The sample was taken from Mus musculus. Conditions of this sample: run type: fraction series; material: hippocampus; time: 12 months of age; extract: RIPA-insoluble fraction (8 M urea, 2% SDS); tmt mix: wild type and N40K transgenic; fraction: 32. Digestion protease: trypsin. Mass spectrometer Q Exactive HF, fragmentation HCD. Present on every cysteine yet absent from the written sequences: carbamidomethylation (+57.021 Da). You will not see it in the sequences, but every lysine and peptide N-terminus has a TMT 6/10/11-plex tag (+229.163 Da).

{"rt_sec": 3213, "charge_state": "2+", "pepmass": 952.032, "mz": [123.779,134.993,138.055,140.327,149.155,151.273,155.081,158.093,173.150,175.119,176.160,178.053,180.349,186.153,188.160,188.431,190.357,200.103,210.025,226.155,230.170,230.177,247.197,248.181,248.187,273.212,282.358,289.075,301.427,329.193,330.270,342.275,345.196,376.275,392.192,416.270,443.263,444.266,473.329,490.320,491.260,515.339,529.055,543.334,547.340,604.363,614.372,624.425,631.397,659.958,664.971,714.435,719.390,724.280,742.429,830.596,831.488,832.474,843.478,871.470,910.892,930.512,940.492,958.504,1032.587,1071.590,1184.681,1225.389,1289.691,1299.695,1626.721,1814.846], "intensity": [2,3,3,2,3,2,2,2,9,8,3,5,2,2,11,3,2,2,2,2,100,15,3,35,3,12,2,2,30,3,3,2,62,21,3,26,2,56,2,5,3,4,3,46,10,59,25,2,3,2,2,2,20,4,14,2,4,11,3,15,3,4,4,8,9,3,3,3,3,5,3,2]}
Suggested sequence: DVVAQESLLDGGNK 0.99
Modifications: only the fixed ones | Calculated mass: 1902.0464 Da | Explained intensity: 70% | Taxon: Mus musculus | Precursor neutral mass: 1902.049 Da | Residues the ladder does not order: none
Peak labels:
| m/z | ion |
|---|---|
| 230.17 | intact tag |
| 345.20 | b1 |
| 604.36 | y4 |
| 444.27 | b2 |
| 543.33 | b3 |
| 416.27 | a2 |
| 614.37 | b4 |
| 376.28 | y1 |
| 719.39 | y5 |
| 871.47 | b6 |
| 742.43 | b5 |
| 832.47 | y6 |
| 547.34 | y3 |
| 1032.59 | y8 |
| 958.50 | b7 |
| 490.32 | y2 |
| 1299.70 | b10 |
| 515.34 | a3 |
| 940.49 | b7-H2O |
| 930.51 | a7 |
| 1071.59 | b8 |
| 843.48 | a6 |
| 1289.69 | y10 |
| 1184.68 | b9 |
| 200.10 | AQ internal |
| 714.44 | a5 |